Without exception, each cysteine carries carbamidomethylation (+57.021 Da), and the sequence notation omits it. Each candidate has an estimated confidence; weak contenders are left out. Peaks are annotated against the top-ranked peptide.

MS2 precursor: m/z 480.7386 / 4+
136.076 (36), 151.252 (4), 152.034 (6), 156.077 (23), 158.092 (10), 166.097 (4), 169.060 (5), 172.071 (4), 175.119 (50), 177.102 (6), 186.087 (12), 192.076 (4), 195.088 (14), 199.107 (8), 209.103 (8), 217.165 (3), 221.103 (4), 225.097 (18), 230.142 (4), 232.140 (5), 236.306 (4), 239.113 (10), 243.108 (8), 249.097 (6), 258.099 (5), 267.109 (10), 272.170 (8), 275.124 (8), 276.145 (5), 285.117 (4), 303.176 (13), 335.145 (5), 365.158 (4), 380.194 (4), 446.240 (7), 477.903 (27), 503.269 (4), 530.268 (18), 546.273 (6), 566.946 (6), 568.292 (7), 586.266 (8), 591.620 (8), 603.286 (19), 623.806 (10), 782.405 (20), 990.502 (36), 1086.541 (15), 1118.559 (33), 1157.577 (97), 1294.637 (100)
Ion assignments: no ion series assigned
Peptide candidates: unidentified
Observed mass: 1918.925 Da

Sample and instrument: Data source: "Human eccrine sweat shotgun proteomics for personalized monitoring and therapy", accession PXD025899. Organism(s): Homo sapiens. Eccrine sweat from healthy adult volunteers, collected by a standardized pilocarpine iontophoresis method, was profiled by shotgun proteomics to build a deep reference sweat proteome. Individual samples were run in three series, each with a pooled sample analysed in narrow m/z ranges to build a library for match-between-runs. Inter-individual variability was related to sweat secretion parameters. Sample conditions: material: eccrine sweat; clinical group: healthy. Protease used: trypsin. MS used: Q Exactive Plus. Charge deconvolution was applied to those fragments whose charge was readable.